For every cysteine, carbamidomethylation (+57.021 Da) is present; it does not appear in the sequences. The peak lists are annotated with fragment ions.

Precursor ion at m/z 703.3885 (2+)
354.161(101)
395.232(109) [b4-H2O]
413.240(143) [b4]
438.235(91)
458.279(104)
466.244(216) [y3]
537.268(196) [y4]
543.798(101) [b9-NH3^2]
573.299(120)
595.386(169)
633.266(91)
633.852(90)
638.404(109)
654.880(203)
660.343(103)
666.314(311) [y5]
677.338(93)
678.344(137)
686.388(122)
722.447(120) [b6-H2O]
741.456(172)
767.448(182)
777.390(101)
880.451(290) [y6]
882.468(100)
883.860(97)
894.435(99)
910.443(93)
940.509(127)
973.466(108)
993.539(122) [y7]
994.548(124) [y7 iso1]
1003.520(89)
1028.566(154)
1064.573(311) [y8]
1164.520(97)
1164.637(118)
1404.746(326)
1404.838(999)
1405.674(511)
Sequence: EIVAIK[hydroxyisobutyryl]EAYQR (90%)
Molecular formula: C63H104N16O20; Mass error: +0.8 ppm; Matched intensity: 29%; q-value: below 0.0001; Taxon: Mus musculus; Precursor neutral mass: 1404.762 Da

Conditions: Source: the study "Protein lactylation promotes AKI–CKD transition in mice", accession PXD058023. The origin of the sample is Mus musculus. The digestion used trypsin. Source instrument: timsTOF Pro. The software merged each recognised isotope cluster into one peak at charge 1.